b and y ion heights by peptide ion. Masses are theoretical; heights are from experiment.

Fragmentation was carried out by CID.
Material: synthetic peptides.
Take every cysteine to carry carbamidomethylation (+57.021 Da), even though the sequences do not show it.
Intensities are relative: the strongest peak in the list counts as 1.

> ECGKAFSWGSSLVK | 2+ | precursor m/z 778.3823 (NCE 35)
• pic 246.181 intensité 0.04 y(2)
• pic 290.081 intensité 0.04 b(2)
• pic 347.102 intensité 0.02 b(3)
• pic 359.265 intensité 0.03 y(3)
• pic 390.671 intensité 0.01 b(7) 2+
• pic 432.235 intensité 0.01 y(8) 2+
• pic 446.297 intensité 0.06 y(4)
• pic 475.197 intensité 0.05 b(4)
• pic 512.221 intensité 0.02 b(9) 2+
• pic 533.329 intensité 0.08 y(5)
• pic 541.287 intensité 0.01 y(10) 2+
• pic 546.234 intensité 0.11 b(5)
• pic 555.737 intensité 0.01 b(10) 2+
• pic 590.351 intensité 0.41 y(6)
• pic 599.253 intensité 0.02 b(11) 2+
• pic 605.335 intensité 0.12 y(11) 2+
• pic 633.846 intensité 0.28 y(12) 2+
• pic 655.795 intensité 0.04 b(12) 2+
• pic 693.302 intensité 0.21 b(6)
• pic 713.861 intensité 0.64 y(13) 2+
• pic 780.334 intensité 0.01 b(7)
• pic 863.462 intensité 0.75 y(8)
• pic 966.414 intensité 0.07 b(8)
• pic 1010.531 intensité 0.85 y(9)
• pic 1023.435 intensité 0.02 b(9)
• pic 1081.568 intensité 1.00 y(10)
• pic 1110.467 intensité 0.03 b(10)
• pic 1197.499 intensité 0.02 b(11)
• pic 1209.663 intensité 0.05 y(11)
• pic 1266.684 intensité 0.18 y(12)
• pic 1310.583 intensité 0.08 b(12)
• pic 1409.652 intensité 0.12 b(13)
• pic 1426.715 intensité 0.01 y(13)

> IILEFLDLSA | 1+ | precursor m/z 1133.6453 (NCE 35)
• pic 340.259 intensité 0.01 b(3)
• pic 405.198 intensité 0.01 y(4)
• pic 469.302 intensité 0.01 b(4)
• pic 518.282 intensité 0.01 y(5)
• pic 616.370 intensité 0.09 b(5)
• pic 665.350 intensité 0.03 y(6)
• pic 729.455 intensité 0.11 b(6)
• pic 794.393 intensité 0.03 y(7)
• pic 844.482 intensité 0.75 b(7)
• pic 907.477 intensité 0.04 y(8)
• pic 957.566 intensité 1.00 b(8)
• pic 1020.561 intensité 0.02 y(9)
• pic 1044.598 intensité 0.94 b(9)

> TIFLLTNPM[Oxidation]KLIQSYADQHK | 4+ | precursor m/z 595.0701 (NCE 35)
• pic 176.424 intensité 0.01 y(4) 3+
• pic 200.103 intensité 0.02 y(5) 3+
• pic 206.619 intensité 0.02 y(3) 2+
• pic 215.139 intensité 1.00 b(2)
• pic 254.457 intensité 0.02 y(6) 3+
• pic 264.132 intensité 0.01 y(4) 2+
• pic 283.468 intensité 0.02 y(7) 3+
• pic 284.172 intensité 0.02 y(2)
• pic 299.651 intensité 0.02 y(5) 2+
• pic 362.207 intensité 0.35 b(3)
• pic 381.182 intensité 0.03 y(6) 2+
• pic 401.544 intensité 0.02 y(10) 3+
• pic 412.230 intensité 0.04 y(3)
• pic 424.698 intensité 0.07 y(7) 2+
• pic 444.242 intensité 0.02 y(11) 3+
• pic 475.292 intensité 0.25 b(4)
• pic 488.728 intensité 0.10 y(8) 2+
• pic 525.605 intensité 0.33 y(13) 3+
• pic 527.257 intensité 0.08 y(4)
• pic 545.270 intensité 0.16 y(9) 2+
• pic 563.619 intensité 0.47 y(14) 3+
• pic 588.328 intensité 0.03 b(10) 2+
• pic 588.376 intensité 0.03 b(5)
• pic 598.294 intensité 0.04 y(5)
• pic 601.812 intensité 0.03 y(10) 2+
• pic 634.996 intensité 0.91 y(16) 3+
• pic 644.870 intensité 0.06 b(11) 2+
• pic 665.859 intensité 0.05 y(11) 2+
• pic 689.423 intensité 0.09 b(6)
• pic 701.412 intensité 0.16 b(12) 2+
• pic 739.377 intensité 0.06 y(12) 2+
• pic 744.389 intensité 0.08 b(19) 3+
• pic 759.408 intensité 0.13 y(19) 3+
• pic 761.358 intensité 0.21 y(6)
• pic 765.442 intensité 0.06 b(13) 2+
• pic 787.903 intensité 0.51 y(13) 2+
• pic 803.466 intensité 0.05 b(7)
• pic 808.958 intensité 0.05 b(14) 2+
• pic 844.925 intensité 0.08 y(14) 2+
• pic 848.390 intensité 0.10 y(7)
• pic 890.489 intensité 0.01 b(15) 2+
• pic 895.449 intensité 0.08 y(15) 2+
• pic 900.519 intensité 0.01 b(8)
• pic 951.991 intensité 0.06 y(16) 2+
• pic 976.448 intensité 0.11 y(8)
• pic 983.521 intensité 0.01 b(17) 2+
• pic 1008.533 intensité 0.02 y(17) 2+
• pic 1047.551 intensité 0.01 b(18) 2+
• pic 1047.554 intensité 0.01 b(9)
• pic 1089.532 intensité 0.01 y(9)
• pic 1138.609 intensité 0.01 y(19) 2+
• pic 1330.711 intensité 0.01 y(11)
• pic 1401.817 intensité 0.01 b(12)

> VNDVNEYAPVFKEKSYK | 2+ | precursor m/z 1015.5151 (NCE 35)
• pic 310.176 intensité 0.01 y(2)
• pic 329.146 intensité 0.06 b(3)
• pic 397.208 intensité 0.09 y(3)
• pic 428.214 intensité 0.03 b(4)
• pic 525.303 intensité 0.09 y(4)
• pic 542.257 intensité 0.02 b(5)
• pic 563.319 intensité 0.02 y(9) 2+
• pic 598.837 intensité 0.01 y(10) 2+
• pic 654.346 intensité 0.14 y(5)
• pic 671.299 intensité 0.05 b(6)
• pic 680.369 intensité 0.02 y(11) 2+
• pic 744.890 intensité 0.03 y(12) 2+
• pic 753.367 intensité 0.01 b(13) 2+
• pic 782.441 intensité 0.13 y(6)
• pic 801.912 intensité 0.16 y(13) 2+
• pic 817.415 intensité 0.07 b(14) 2+
• pic 834.363 intensité 0.04 b(7)
• pic 851.446 intensité 0.30 y(14) 2+
• pic 860.931 intensité 0.07 b(15) 2+
• pic 905.400 intensité 0.08 b(8)
• pic 908.959 intensité 0.20 y(15) 2+
• pic 929.509 intensité 0.18 y(7)
• pic 942.462 intensité 0.15 b(16) 2+
• pic 965.981 intensité 0.11 y(16) 2+
• pic 1002.453 intensité 0.01 b(9)
• pic 1028.578 intensité 0.01 y(8)
• pic 1101.521 intensité 0.02 b(10)
• pic 1125.630 intensité 1.00 y(9)
• pic 1196.667 intensité 0.50 y(10)
• pic 1248.589 intensité 0.03 b(11)
• pic 1359.731 intensité 0.38 y(11)
• pic 1376.684 intensité 0.01 b(12)
• pic 1488.773 intensité 0.13 y(12)
• pic 1505.727 intensité 0.10 b(13)
• pic 1602.816 intensité 0.19 y(13)
• pic 1633.822 intensité 0.11 b(14)
• pic 1701.885 intensité 0.01 y(14)
• pic 1720.854 intensité 0.02 b(15)
• pic 1816.912 intensité 0.01 y(15)
• pic 1883.917 intensité 0.01 b(16)

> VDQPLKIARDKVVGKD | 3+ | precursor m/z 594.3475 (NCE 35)
• pic 215.103 intensité 0.04 b(2)
• pic 259.153 intensité 0.01 y(5) 2+
• pic 262.140 intensité 0.03 y(2)
• pic 319.161 intensité 0.05 y(3)
• pic 323.200 intensité 0.01 y(6) 2+
• pic 341.200 intensité 0.01 b(6) 2+
• pic 343.161 intensité 0.06 b(3)
• pic 418.230 intensité 0.03 y(4)
• pic 433.261 intensité 0.02 b(8) 2+
• pic 440.214 intensité 0.02 b(4)
• pic 458.764 intensité 0.01 y(8) 2+
• pic 494.283 intensité 0.03 y(9) 2+
• pic 511.311 intensité 0.16 b(9) 2+
• pic 517.298 intensité 1.00 y(5)
• pic 553.298 intensité 0.03 b(5)
• pic 568.825 intensité 0.14 b(10) 2+
• pic 614.872 intensité 0.03 y(11) 2+
• pic 632.872 intensité 0.03 b(11) 2+
• pic 645.393 intensité 0.09 y(6)
• pic 671.414 intensité 0.05 y(12) 2+
• pic 681.393 intensité 0.02 b(6)
• pic 682.406 intensité 0.06 b(12) 2+
• pic 719.941 intensité 0.89 y(13) 2+
• pic 731.941 intensité 0.12 b(13) 2+
• pic 760.420 intensité 0.14 y(7)
• pic 760.451 intensité 0.14 b(14) 2+
• pic 783.970 intensité 0.19 y(14) 2+
• pic 794.477 intensité 0.03 b(7)
• pic 824.499 intensité 0.11 b(15) 2+
• pic 841.483 intensité 0.22 y(15) 2+
• pic 865.514 intensité 0.01 b(8)
• pic 916.521 intensité 0.01 y(8)
• pic 987.558 intensité 0.01 y(9)
• pic 1021.615 intensité 0.01 b(9)
• pic 1100.642 intensité 0.01 y(10)
• pic 1136.642 intensité 0.01 b(10)
• pic 1341.821 intensité 0.01 y(12)
• pic 1363.806 intensité 0.01 b(12)

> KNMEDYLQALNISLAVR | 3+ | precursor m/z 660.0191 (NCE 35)
• pic 187.596 intensité 0.01 b(3) 2+
• pic 229.658 intensité 0.01 y(4) 2+
• pic 243.145 intensité 0.01 b(2)
• pic 252.118 intensité 0.01 b(4) 2+
• pic 274.187 intensité 0.13 y(2)
• pic 309.631 intensité 0.01 b(5) 2+
• pic 329.716 intensité 0.01 y(6) 2+
• pic 345.224 intensité 0.25 y(3)
• pic 374.186 intensité 0.01 b(3)
• pic 386.737 intensité 0.02 y(7) 2+
• pic 391.163 intensité 0.02 b(6) 2+
• pic 447.705 intensité 0.04 b(7) 2+
• pic 458.309 intensité 0.35 y(4)
• pic 503.228 intensité 0.08 b(4)
• pic 542.827 intensité 0.04 y(10) 2+
• pic 545.341 intensité 1.00 y(5)
• pic 599.369 intensité 0.04 y(11) 2+
• pic 603.795 intensité 0.31 b(10) 2+
• pic 618.255 intensité 0.07 b(5)
• pic 658.425 intensité 0.01 y(6)
• pic 660.816 intensité 0.03 b(11) 2+
• pic 680.901 intensité 0.03 y(12) 2+
• pic 717.358 intensité 0.67 b(12) 2+
• pic 738.414 intensité 0.04 y(13) 2+
• pic 760.874 intensité 0.38 b(13) 2+
• pic 772.468 intensité 0.77 y(7)
• pic 781.319 intensité 0.21 b(6)
• pic 817.416 intensité 0.28 b(14) 2+
• pic 852.935 intensité 0.45 b(15) 2+
• pic 868.456 intensité 0.11 y(15) 2+
• pic 885.552 intensité 0.20 y(8)
• pic 894.403 intensité 0.31 b(7)
• pic 902.469 intensité 0.81 b(16) 2+
• pic 925.477 intensité 0.04 y(16) 2+
• pic 956.589 intensité 0.12 y(9)
• pic 1022.461 intensité 0.11 b(8)
• pic 1084.647 intensité 0.03 y(10)
• pic 1093.498 intensité 0.18 b(9)
• pic 1197.731 intensité 0.01 y(11)
• pic 1206.582 intensité 0.04 b(10)
• pic 1320.625 intensité 0.01 b(11)
• pic 1360.795 intensité 0.01 y(12)
• pic 1433.709 intensité 0.01 b(12)
• pic 1475.822 intensité 0.01 y(13)
• pic 1520.741 intensité 0.01 b(13)
• pic 1604.864 intensité 0.01 y(14)
• pic 1704.863 intensité 0.01 b(15)

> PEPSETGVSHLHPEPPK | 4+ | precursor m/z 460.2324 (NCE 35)
• pic 147.113 intensité 0.01 y(1)
• pic 171.113 intensité 0.01 y(3) 2+
• pic 227.103 intensité 0.13 b(2)
• pic 235.462 intensité 0.01 y(6) 3+
• pic 244.166 intensité 0.01 y(2)
• pic 273.157 intensité 0.01 y(7) 3+
• pic 284.160 intensité 0.15 y(5) 2+
• pic 318.843 intensité 0.01 y(8) 3+
• pic 324.155 intensité 0.01 b(3)
• pic 341.218 intensité 0.12 y(3)
• pic 347.854 intensité 0.03 y(9) 3+
• pic 352.690 intensité 0.01 y(6) 2+
• pic 380.877 intensité 0.02 y(10) 3+
• pic 399.884 intensité 0.07 y(11) 3+
• pic 409.232 intensité 0.01 y(7) 2+
• pic 411.187 intensité 0.02 b(4)
• pic 424.539 intensité 0.02 b(12) 3+
• pic 433.567 intensité 0.16 y(12) 3+
• pic 476.581 intensité 0.01 y(13) 3+
• pic 477.761 intensité 0.02 y(8) 2+
• pic 499.904 intensité 0.05 b(14) 3+
• pic 505.591 intensité 0.01 y(14) 3+
• pic 511.233 intensité 0.01 b(10) 2+
• pic 521.277 intensité 0.17 y(9) 2+
• pic 532.255 intensité 0.23 b(15) 3+
• pic 537.942 intensité 1.00 y(15) 3+
• pic 540.230 intensité 0.06 b(5)
• pic 564.606 intensité 0.01 b(16) 3+
• pic 567.314 intensité 0.03 y(5)
• pic 567.775 intensité 0.03 b(11) 2+
• pic 570.812 intensité 0.08 y(10) 2+
• pic 599.322 intensité 0.10 y(11) 2+
• pic 636.304 intensité 0.14 b(12) 2+
• pic 641.278 intensité 0.02 b(6)
• pic 649.846 intensité 0.07 y(12) 2+
• pic 684.831 intensité 0.01 b(13) 2+
• pic 698.299 intensité 0.03 b(7)
• pic 704.373 intensité 0.01 y(6)
• pic 714.367 intensité 0.02 y(13) 2+
• pic 749.352 intensité 0.01 b(14) 2+
• pic 757.884 intensité 0.02 y(14) 2+
• pic 797.368 intensité 0.01 b(8)
• pic 806.410 intensité 0.01 y(15) 2+
• pic 817.457 intensité 0.01 y(7)
• pic 884.400 intensité 0.01 b(9)
• pic 954.516 intensité 0.01 y(8)
• pic 1134.543 intensité 0.01 b(11)
• pic 1271.601 intensité 0.01 b(12)

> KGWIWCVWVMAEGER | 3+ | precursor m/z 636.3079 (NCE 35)
• pic 181.095 intensité 0.01 y(3) 2+
• pic 186.124 intensité 0.01 b(2)
• pic 186.605 intensité 0.01 b(3) 2+
• pic 243.147 intensité 0.05 b(4) 2+
• pic 281.135 intensité 0.01 y(5) 2+
• pic 304.162 intensité 0.03 y(2)
• pic 336.187 intensité 0.01 b(5) 2+
• pic 346.655 intensité 0.10 y(6) 2+
• pic 361.183 intensité 0.15 y(3)
• pic 372.203 intensité 0.02 b(3)
• pic 396.189 intensité 0.04 y(7) 2+
• pic 416.202 intensité 0.03 b(6) 2+
• pic 485.287 intensité 0.05 b(4)
• pic 489.229 intensité 0.12 y(8) 2+
• pic 490.226 intensité 0.25 y(4)
• pic 538.763 intensité 0.05 y(9) 2+
• pic 558.776 intensité 0.18 b(8) 2+
• pic 561.263 intensité 0.26 y(5)
• pic 608.310 intensité 1.00 b(9) 2+
• pic 671.366 intensité 0.04 b(5)
• pic 673.830 intensité 0.14 b(10) 2+
• pic 692.303 intensité 0.34 y(6)
• pic 709.349 intensité 0.23 b(11) 2+
• pic 711.818 intensité 0.04 y(11) 2+
• pic 768.360 intensité 0.03 y(12) 2+
• pic 773.870 intensité 0.17 b(12) 2+
• pic 791.372 intensité 0.14 y(7)
• pic 802.381 intensité 0.12 b(13) 2+
• pic 831.397 intensité 0.06 b(6)
• pic 861.400 intensité 0.03 y(13) 2+
• pic 866.902 intensité 0.05 b(14) 2+
• pic 889.911 intensité 0.04 y(14) 2+
• pic 930.465 intensité 0.10 b(7)
• pic 977.451 intensité 0.04 y(8)
• pic 1076.519 intensité 0.01 y(9)
• pic 1116.545 intensité 0.07 b(8)
• pic 1215.613 intensité 0.06 b(9)
• pic 1346.654 intensité 0.01 b(10)

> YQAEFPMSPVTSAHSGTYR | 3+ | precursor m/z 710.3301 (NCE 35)
• pic 220.119 intensité 0.01 y(3) 2+
• pic 292.129 intensité 0.13 b(2)
• pic 292.145 intensité 0.13 y(5) 2+
• pic 338.182 intensité 0.01 y(2)
• pic 363.166 intensité 0.04 b(3)
• pic 396.193 intensité 0.01 y(7) 2+
• pic 439.230 intensité 0.01 y(3)
• pic 490.233 intensité 0.01 y(9) 2+
• pic 492.209 intensité 0.05 b(4)
• pic 496.251 intensité 0.01 y(4)
• pic 583.283 intensité 0.01 y(5)
• pic 588.294 intensité 0.01 y(11) 2+
• pic 631.810 intensité 0.03 y(12) 2+
• pic 639.277 intensité 0.10 b(5)
• pic 697.330 intensité 0.01 y(13) 2+
• pic 720.342 intensité 0.01 y(6)
• pic 736.330 intensité 0.01 b(6)
• pic 745.856 intensité 0.71 y(14) 2+
• pic 773.853 intensité 0.01 b(14) 2+
• pic 791.379 intensité 0.01 y(7)
• pic 817.369 intensité 0.01 b(15) 2+
• pic 819.391 intensité 0.40 y(15) 2+
• pic 867.371 intensité 0.01 b(7)
• pic 878.411 intensité 0.01 y(8)
• pic 883.912 intensité 0.20 y(16) 2+
• pic 896.404 intensité 0.01 b(17) 2+
• pic 919.431 intensité 1.00 y(17) 2+
• pic 954.403 intensité 0.01 b(8)
• pic 977.936 intensité 0.01 b(18) 2+
• pic 979.459 intensité 0.01 y(9)
• pic 983.460 intensité 0.01 y(18) 2+
• pic 1051.455 intensité 0.01 b(9)
• pic 1078.528 intensité 0.01 y(10)
• pic 1150.524 intensité 0.01 b(10)
• pic 1175.580 intensité 0.01 y(11)
• pic 1251.571 intensité 0.01 b(11)
• pic 1262.612 intensité 0.01 y(12)
• pic 1393.653 intensité 0.01 y(13)
• pic 1409.641 intensité 0.01 b(13)
• pic 1490.706 intensité 0.01 y(14)

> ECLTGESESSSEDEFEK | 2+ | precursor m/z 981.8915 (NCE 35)
• pic 276.155 intensité 0.04 y(2)
• pic 290.081 intensité 0.09 b(2)
• pic 403.165 intensité 0.18 b(3)
• pic 423.224 intensité 0.12 y(3)
• pic 504.212 intensité 0.14 b(4)
• pic 552.266 intensité 0.33 y(4)
• pic 561.234 intensité 0.06 b(5)
• pic 667.293 intensité 0.45 y(5)
• pic 690.276 intensité 0.23 b(6)
• pic 701.778 intensité 0.37 y(12) 2+
• pic 730.289 intensité 0.08 y(13) 2+
• pic 777.308 intensité 0.10 b(7)
• pic 780.813 intensité 0.16 y(14) 2+
• pic 796.336 intensité 0.20 y(6)
• pic 837.355 intensité 0.17 y(15) 2+
• pic 883.368 intensité 0.53 y(7)
• pic 906.351 intensité 0.37 b(8)
• pic 917.370 intensité 0.22 y(16) 2+
• pic 970.400 intensité 0.50 y(8)
• pic 1057.432 intensité 0.68 y(9)
• pic 1080.415 intensité 0.02 b(10)
• pic 1167.447 intensité 0.05 b(11)
• pic 1186.475 intensité 0.52 y(10)
• pic 1273.507 intensité 1.00 y(11)
• pic 1296.490 intensité 0.18 b(12)
• pic 1402.549 intensité 0.12 y(12)
• pic 1459.571 intensité 0.49 y(13)
• pic 1673.702 intensité 0.10 y(15)
• pic 1687.628 intensité 0.04 b(15)